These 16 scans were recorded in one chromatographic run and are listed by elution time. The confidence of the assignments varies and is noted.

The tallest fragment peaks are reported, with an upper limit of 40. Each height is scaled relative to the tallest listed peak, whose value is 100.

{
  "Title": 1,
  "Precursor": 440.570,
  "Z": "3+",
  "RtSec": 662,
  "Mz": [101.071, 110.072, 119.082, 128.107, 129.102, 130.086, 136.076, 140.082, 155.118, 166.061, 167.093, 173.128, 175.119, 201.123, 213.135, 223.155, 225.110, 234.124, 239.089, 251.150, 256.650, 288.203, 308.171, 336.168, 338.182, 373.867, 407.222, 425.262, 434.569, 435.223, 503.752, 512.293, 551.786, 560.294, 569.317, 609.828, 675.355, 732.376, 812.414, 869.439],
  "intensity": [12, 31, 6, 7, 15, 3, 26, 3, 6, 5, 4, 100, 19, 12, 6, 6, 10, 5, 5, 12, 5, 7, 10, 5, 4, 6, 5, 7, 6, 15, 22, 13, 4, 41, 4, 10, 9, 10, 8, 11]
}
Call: TVLHH[Carbamidomethyl]YSHLR, more likely than not, 70%
Peak identities:
y1 175.12
y2 288.20
y3 425.26
y3++ 213.14
y4 512.29
y4++ 256.65
y5 675.36
y5++ 338.18
y6 869.44
y6++ 435.22
y7++ 503.75
y7+++ 336.17
y8++ 560.29
y8+++ 373.87
y9++ 609.83
b2 201.12
y8-NH3++ 551.79
a2 173.13
precursor-H2O+++ 434.57
int. LH-CO 223.16
int. LH 251.15
H immonium 110.07
Y immonium 136.08

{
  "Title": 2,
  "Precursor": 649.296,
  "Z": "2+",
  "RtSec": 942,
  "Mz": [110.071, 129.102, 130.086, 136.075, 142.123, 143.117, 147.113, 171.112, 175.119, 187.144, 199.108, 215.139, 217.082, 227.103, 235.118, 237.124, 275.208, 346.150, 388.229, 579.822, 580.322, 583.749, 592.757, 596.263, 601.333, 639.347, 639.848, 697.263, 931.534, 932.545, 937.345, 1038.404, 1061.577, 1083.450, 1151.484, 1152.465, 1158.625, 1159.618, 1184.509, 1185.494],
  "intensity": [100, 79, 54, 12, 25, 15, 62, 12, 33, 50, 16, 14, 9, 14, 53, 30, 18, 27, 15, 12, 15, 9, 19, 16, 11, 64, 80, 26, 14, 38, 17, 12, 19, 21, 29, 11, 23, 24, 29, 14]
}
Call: ITDETDYYKK with a sodium ion in place of a proton (+21.982 Da) (unlocalised), highly likely, 90%
Peak identities:
y1 147.11
y2 275.21
y4 601.33
y8 1083.45
y9 1184.51
y9++ 592.76
b2 215.14
b6 697.26
b9 1151.48
y1-H2O 129.10
y1-NH3 130.09
y9-H2O++ 583.75
a2 187.14
Y immonium 136.08

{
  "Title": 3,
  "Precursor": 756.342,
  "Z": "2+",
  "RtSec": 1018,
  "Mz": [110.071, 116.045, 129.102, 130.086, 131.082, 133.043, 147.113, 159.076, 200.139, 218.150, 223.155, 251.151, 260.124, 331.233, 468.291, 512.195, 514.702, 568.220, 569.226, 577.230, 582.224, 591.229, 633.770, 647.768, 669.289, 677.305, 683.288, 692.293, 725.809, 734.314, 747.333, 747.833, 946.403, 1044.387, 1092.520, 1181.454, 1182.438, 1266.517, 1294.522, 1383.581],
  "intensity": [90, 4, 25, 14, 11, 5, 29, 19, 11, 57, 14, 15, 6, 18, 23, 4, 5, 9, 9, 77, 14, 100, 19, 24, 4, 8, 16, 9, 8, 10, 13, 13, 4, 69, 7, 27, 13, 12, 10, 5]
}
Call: SATC[Carbamidomethyl]GLETSDHIAK and a sodium ion in place of a proton (+21.982 Da), position not fixed by the fragments, highly likely, 90%
Peak identities:
y1 147.11
y2 218.15
y3 331.23
y4 468.29
y10 1092.52
y12++ 677.31
b2 159.08
b3 260.12
b10 1044.39
b11 1181.45
b11++ 591.23
b12 1294.52
b12++ 647.77
b13++ 683.29
y1-H2O 129.10
y1-NH3 130.09
y2-H2O 200.14
b11-H2O++ 582.22
a2 131.08
precursor-H2O++ 747.33
precursor-NH3++ 747.83
int. HI-CO 223.16
int. HI 251.15
H immonium 110.07
C(cam) immonium 133.04

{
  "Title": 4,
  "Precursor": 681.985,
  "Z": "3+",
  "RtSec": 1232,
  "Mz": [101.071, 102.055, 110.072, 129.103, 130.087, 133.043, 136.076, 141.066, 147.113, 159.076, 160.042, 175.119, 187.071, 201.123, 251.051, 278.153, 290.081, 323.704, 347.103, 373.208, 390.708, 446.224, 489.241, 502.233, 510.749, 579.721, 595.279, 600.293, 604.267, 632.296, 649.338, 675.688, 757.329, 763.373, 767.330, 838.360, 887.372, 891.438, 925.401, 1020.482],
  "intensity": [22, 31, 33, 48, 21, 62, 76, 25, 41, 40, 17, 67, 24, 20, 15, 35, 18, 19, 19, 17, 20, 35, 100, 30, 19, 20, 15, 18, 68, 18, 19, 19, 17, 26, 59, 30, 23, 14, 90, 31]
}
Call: VNNHALNQEVSAYN[Deamidated]NAER, almost certain, 98%
Modified residues: deamidation on N14
Calculated mass: 2042.9406 Da
Cleavages seen: 10 of 17
Order not shown by the fragments: V1-L6, N15-E17
Peak identities:
y1 175.12
y4 489.24
y5 604.27
y6 767.33
y7 838.36
y8 925.40
b6 649.34
b7 763.37
b8 891.44
b8++ 446.22
b9 1020.48
b9++ 510.75
b9-NH3++ 502.23
b11-NH3++ 595.28
int. SA-H2O 141.07
int. SA 159.08
Q immonium 101.07
E immonium 102.06
H immonium 110.07
Y immonium 136.08

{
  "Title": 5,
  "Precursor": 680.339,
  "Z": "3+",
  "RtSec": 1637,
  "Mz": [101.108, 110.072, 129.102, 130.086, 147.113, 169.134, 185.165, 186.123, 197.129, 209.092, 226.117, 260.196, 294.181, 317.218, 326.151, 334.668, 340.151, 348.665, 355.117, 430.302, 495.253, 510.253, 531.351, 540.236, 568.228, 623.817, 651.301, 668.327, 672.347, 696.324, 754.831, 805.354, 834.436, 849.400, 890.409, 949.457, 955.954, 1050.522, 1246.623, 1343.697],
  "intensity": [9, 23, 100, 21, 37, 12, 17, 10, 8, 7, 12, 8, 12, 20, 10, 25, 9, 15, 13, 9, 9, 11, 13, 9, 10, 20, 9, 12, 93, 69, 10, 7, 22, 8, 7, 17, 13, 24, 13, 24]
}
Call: KNVC[Carbamidomethyl]GHPPVTDGMDTLGLK, almost certain, 99%
Modified residues: carbamidomethylation on C4
Calculated mass: 2037.9976 Da
Cleavages seen: 12 of 18
Order not shown by the fragments: N2-V3, C4-H6, P8-V9, G12-D14
Peak identities:
y1 147.11
y2 260.20
y3 317.22
y4 430.30
y5 531.35
y8 834.44
y9 949.46
y10 1050.52
y12 1246.62
y12++ 623.82
y13 1343.70
y13++ 672.35
y16++ 849.40
y18++ 955.95
b6 696.32
b6++ 348.67
b9++ 495.25
b14++ 754.83
b15++ 805.35
b17++ 890.41
y1-H2O 129.10
y1-NH3 130.09
b2-NH3 226.12
b6-NH3++ 340.15
a1 101.11
a6 668.33
int. PV-CO 169.13
int. PV 197.13
int. PPV 294.18
int. C[Carbamidomethyl]GH 355.12
int. PPVTD 510.25
H immonium 110.07

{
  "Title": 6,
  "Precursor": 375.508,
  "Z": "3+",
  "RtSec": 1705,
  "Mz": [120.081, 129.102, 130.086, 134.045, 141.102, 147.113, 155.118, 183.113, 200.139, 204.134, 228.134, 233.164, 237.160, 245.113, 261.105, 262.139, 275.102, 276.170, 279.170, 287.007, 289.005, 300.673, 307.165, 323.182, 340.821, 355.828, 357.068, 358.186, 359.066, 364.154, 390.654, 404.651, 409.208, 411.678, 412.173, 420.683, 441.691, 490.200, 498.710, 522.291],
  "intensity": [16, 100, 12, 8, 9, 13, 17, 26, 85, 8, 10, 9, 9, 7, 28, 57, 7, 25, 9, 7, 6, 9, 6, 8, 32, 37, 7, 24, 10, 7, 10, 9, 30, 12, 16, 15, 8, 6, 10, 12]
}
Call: NGIPEMQIGK with a calcium ion in place of two protons (+37.947 Da); the site is not settled, about even, 40%
Peak identities:
y1 147.11
y2 204.13
y7++ 420.68
y1-H2O 129.10
y1-NH3 130.09
y7-H2O++ 411.68
y7-NH3++ 412.17

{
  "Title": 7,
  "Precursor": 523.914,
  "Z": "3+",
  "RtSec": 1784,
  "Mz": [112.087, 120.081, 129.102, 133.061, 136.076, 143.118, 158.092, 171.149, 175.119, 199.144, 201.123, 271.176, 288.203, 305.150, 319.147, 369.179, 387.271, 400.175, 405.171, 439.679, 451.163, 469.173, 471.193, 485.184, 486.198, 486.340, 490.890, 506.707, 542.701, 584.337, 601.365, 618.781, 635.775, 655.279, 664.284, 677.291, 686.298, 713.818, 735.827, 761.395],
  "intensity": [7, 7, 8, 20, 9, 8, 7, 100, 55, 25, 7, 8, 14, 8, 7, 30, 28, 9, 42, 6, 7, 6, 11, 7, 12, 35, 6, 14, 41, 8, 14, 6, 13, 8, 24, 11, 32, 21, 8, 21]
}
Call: VVTAVEGDC[Carbamidomethyl]DVVLR, carrying a potassium ion in place of a proton (+37.956 Da) at an undetermined site, highly likely, 90%
Peak identities:
y1 175.12
y2 288.20
y3 387.27
y4 486.34
y5 601.37
y6 761.40
y8++ 486.20
y11++ 635.78
y12++ 686.30
y13++ 735.83
y13+++ 490.89
b2 199.14
y1-NH3 158.09
y2-NH3 271.18
y5-NH3 584.34
y12-H2O++ 677.29
a2 171.15
int. VT 201.12
R-NH3 immonium 112.09

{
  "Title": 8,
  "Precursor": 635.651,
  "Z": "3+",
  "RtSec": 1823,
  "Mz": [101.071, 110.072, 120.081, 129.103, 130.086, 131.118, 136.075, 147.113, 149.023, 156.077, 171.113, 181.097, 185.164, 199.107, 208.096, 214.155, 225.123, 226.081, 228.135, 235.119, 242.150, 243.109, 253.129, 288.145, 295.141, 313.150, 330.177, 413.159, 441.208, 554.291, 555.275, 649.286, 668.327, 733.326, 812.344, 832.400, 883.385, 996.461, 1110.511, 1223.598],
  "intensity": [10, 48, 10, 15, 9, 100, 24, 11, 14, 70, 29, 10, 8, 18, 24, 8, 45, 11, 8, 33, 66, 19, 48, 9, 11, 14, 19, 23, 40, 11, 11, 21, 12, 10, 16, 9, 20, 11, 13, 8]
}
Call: LQPTNQINIAYHVC[Carbamidomethyl]PH, almost certain, 99%
Modified residues: carbamidomethylation on C14
Calculated mass: 1903.9363 Da
Cleavages seen: 11 of 15
Order not shown by the fragments: L1-Q2, P3-N5, H12-V13
Peak identities:
y1 156.08
y2 253.13
y3 413.16
y5 649.29
y6 812.34
y7 883.39
y8 996.46
y9 1110.51
y10 1223.60
y14++ 832.40
b2 242.15
b5 554.29
y2-H2O 235.12
b2-NH3 225.12
a2 214.16
int. PT-CO 171.11
int. PT-H2O 181.10
int. PT 199.11
int. IN 228.14
int. NQ 243.11
int. PTN-H2O 295.14
int. PTN 313.15
int. QPTN 441.21
Q immonium 101.07
H immonium 110.07
Y immonium 136.08

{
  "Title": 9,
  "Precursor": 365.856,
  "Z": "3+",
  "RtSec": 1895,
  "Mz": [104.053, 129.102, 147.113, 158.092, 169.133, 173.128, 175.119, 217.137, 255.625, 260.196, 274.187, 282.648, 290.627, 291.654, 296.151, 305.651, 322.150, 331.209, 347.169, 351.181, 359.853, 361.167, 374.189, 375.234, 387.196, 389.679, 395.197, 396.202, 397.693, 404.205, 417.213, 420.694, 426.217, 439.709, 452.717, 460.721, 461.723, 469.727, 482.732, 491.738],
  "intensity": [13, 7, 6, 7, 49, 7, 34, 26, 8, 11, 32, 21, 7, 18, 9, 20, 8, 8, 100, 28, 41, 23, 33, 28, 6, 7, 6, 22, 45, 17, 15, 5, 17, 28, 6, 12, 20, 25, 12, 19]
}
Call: LMPIVETVR plus a calcium ion in place of two protons (+37.947 Da), site not determined, highly likely, 90%
Peak identities:
y1 175.12
y2 274.19
y3 375.23
y7++ 426.22
y8++ 491.74
y1-NH3 158.09
y7-H2O++ 417.21
y8-H2O++ 482.73
a2 217.14
precursor-H2O+++ 359.85
M immonium 104.05

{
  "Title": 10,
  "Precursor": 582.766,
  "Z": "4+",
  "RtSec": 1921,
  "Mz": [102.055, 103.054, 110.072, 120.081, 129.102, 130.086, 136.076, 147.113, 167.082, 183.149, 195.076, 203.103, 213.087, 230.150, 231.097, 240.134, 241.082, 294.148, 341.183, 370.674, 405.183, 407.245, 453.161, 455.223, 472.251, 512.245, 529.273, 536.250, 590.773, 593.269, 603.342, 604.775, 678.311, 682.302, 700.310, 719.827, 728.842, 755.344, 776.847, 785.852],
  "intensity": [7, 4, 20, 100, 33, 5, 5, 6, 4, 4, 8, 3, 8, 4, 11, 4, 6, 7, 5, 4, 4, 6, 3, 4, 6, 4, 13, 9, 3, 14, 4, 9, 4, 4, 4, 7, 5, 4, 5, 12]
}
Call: EETEKTIEEHFTNFGNQM[Oxidation]K, highly likely, 90%
Modified residues: oxidation on M18
Calculated mass: 2327.0376 Da
Cleavages seen: 5 of 18
Order not shown by the fragments: E1-N13, N16-Q17
Peak identities:
y1 147.11
y2 294.15
y4 536.25
y5 593.27
y6++ 370.67
y1-H2O 129.10
y1-NH3 130.09
y2-CH4SO 230.15
y3-NH3 405.18
y4-CH4SO 472.25
y5-CH4SO 529.27
b2-H2O 241.08
b6-H2O 700.31
b10-H2O++ 604.78
b11-H2O++ 678.31
b13-H2O++ 785.85
a1 102.06
a2 231.10
H immonium 110.07
F immonium 120.08

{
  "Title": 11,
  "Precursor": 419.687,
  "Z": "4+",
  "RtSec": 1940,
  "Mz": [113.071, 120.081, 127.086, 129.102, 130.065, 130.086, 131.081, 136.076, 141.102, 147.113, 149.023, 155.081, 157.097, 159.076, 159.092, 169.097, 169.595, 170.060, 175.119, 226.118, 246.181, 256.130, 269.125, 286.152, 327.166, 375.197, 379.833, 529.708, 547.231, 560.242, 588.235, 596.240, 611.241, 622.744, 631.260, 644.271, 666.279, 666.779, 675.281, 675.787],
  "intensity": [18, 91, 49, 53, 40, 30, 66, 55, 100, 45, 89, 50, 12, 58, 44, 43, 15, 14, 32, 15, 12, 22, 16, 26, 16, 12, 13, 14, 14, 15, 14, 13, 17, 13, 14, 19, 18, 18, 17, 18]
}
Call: TGPAPDSTTYTNWVK with a calcium ion in place of two protons (+37.947 Da) (unlocalised), about even, 40%
Peak identities:
y1 147.11
y2 246.18
y11++ 675.28
b2 159.08
b3 256.13
b4 327.17
y1-H2O 129.10
y1-NH3 130.09
y11-H2O++ 666.28
y11-NH3++ 666.78
a2 131.08
int. GPA 226.12
Y immonium 136.08
W immonium 159.09
y11++ M+1 675.79

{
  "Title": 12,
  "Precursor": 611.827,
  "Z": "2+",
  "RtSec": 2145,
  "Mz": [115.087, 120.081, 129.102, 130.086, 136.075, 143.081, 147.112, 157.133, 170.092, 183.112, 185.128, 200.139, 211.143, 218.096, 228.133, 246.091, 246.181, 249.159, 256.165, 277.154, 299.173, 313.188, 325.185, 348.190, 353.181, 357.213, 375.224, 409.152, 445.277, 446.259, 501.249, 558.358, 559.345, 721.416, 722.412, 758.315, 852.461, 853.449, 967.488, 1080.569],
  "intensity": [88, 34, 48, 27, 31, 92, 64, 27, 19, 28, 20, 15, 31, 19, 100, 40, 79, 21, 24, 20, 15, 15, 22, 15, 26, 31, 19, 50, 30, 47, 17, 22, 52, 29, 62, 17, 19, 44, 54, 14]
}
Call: AALNMYIAQ[Deamidated]VK, almost certain, 99%
Modified residues: deamidation on Q9
Calculated mass: 1221.6427 Da
Cleavages seen: 9 of 10
Order not shown by the fragments: none
Peak identities:
y1 147.11
y2 246.18
y3 375.22
y4 446.26
y5 559.35
y6 722.41
y7 853.45
y8 967.49
y9 1080.57
b2 143.08
b3 256.17
b5 501.25
y1-H2O 129.10
y1-NH3 130.09
y3-H2O 357.21
b4-NH3 353.18
a2 115.09
int. AL-CO 157.13
int. AL 185.13
int. LN-CO 200.14
int. NM-CO 218.10
int. LN 228.13
int. NM 246.09
int. YI-CO 249.16
int. YI 277.15
int. ALN 299.17
int. YIA 348.19
int. NMY 409.15
Y immonium 136.08

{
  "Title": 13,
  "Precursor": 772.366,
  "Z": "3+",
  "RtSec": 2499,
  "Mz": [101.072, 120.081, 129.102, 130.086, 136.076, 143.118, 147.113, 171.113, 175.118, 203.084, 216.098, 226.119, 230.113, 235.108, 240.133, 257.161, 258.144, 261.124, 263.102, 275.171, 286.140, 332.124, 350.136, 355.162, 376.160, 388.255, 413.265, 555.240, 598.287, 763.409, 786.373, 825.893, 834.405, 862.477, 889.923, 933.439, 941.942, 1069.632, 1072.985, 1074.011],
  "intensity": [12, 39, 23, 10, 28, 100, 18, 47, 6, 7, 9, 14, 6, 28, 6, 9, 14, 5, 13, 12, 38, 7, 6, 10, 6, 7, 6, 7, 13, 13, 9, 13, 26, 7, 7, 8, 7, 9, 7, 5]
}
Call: AVDFSQPQEAETQVNNFIQK with a sodium ion in place of a proton (+21.982 Da) (unlocalised), about even, 40%
Peak identities:
y1 147.11
y2 275.17
y3 388.26
y6 763.41
y7 862.48
y14++ 834.41
y16++ 941.94
b2 171.11
b3 286.14
y1-H2O 129.10
y1-NH3 130.09
y2-H2O 257.16
y14-NH3++ 825.89
y15-NH3++ 889.92
y16-NH3++ 933.44
a2 143.12
a3 258.14
int. SQ 216.10
int. QP 226.12
int. TQ 230.11
int. FS 235.11
int. DF 263.10
int. DFS-H2O 332.12
int. DFS 350.14
int. NNF 376.16
Q immonium 101.07
F immonium 120.08

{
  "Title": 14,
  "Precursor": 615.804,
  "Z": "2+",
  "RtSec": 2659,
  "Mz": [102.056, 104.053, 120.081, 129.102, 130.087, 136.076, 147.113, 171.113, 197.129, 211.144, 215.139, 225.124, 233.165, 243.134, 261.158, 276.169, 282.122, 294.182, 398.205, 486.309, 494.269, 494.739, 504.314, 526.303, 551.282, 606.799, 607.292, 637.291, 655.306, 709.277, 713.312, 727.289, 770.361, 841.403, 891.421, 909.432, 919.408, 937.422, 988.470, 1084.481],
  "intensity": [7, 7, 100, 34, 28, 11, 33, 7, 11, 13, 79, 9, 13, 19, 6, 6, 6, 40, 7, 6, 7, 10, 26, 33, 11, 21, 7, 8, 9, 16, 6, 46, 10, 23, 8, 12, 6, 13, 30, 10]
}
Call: ELFAEDPLFK plus a sodium ion in place of a proton (+21.982 Da), site not determined, highly likely, 90%
Peak identities:
y1 147.11
y2 294.18
y4 504.31
y6 770.36
y7 841.40
y8 988.47
y8++ 494.74
y9++ 551.28
b2 243.13
b6 727.29
b8 937.42
b9 1084.48
y1-H2O 129.10
y1-NH3 130.09
y2-H2O 276.17
y4-H2O 486.31
b2-H2O 225.12
b6-H2O 709.28
b8-H2O 919.41
a1 102.06
a2 215.14
a8 909.43
precursor-H2O++ 606.80
precursor-NH3++ 607.29
int. PL 211.14
int. LF-CO 233.17
int. LF 261.16
F immonium 120.08

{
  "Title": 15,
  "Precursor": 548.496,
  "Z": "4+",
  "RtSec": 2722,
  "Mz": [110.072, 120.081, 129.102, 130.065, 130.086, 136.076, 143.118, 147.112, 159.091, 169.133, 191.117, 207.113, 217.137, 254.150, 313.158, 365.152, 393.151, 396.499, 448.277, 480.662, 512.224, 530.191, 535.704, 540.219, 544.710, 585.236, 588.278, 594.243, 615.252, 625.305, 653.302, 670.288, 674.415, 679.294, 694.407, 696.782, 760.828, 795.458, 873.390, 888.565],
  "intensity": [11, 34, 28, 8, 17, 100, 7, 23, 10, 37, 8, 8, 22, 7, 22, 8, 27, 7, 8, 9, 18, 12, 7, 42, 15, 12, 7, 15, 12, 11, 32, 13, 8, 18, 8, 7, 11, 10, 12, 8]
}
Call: EGSHFIYGIVSWGDQC[Carbamidomethyl]GLK with a potassium ion in place of a proton (+37.956 Da); the site is not settled, about even, 40%
Peak identities:
y1 147.11
y9++ 544.71
y10++ 594.24
y12++ 679.29
y13++ 760.83
y1-H2O 129.10
y1-NH3 130.09
y5-NH3 588.28
y9-H2O++ 535.70
y10-H2O++ 585.24
y12-H2O++ 670.29
b4-H2O 393.15
b5-H2O 540.22
b6-H2O 653.30
b8-H2O 873.39
H immonium 110.07
F immonium 120.08
Y immonium 136.08
W immonium 159.09

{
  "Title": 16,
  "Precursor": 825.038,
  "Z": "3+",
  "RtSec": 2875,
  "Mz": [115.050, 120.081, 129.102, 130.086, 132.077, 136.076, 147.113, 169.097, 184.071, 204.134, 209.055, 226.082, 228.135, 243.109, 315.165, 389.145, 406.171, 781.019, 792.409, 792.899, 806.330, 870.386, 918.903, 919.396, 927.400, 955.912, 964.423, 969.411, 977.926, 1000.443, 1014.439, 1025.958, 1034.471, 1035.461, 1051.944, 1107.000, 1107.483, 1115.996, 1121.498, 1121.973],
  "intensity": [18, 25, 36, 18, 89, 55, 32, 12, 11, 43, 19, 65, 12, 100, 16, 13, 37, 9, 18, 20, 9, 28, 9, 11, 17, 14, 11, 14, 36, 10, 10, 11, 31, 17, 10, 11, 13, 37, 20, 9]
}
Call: NQYLTNPYSVAMTSYALANEGK + a calcium ion in place of two protons (+37.947 Da) (site open), about even, 40%
Peak identities:
y1 147.11
y2 204.13
y16++ 870.39
y17++ 927.40
y18++ 977.93
y19++ 1034.47
y20++ 1116.00
b2 243.11
b3 406.17
y1-H2O 129.10
y1-NH3 130.09
y17-NH3++ 918.90
y18-NH3++ 969.41
y19-NH3++ 1025.96
y20-H2O++ 1107.00
y20-NH3++ 1107.48
b2-NH3 226.08
b3-NH3 389.15
Y immonium 136.08

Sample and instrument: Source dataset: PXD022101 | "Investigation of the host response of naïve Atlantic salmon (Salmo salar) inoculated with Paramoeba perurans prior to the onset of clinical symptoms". Sampled organism(s): Salmo salar. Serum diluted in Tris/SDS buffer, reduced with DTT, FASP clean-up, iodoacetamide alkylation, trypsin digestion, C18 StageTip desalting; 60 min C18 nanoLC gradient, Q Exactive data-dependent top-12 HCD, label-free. Recorded for this sample: material: blood serum. The peptides come from proteins digested with trypsin. MS/MS on Q Exactive, fragmentation by HCD.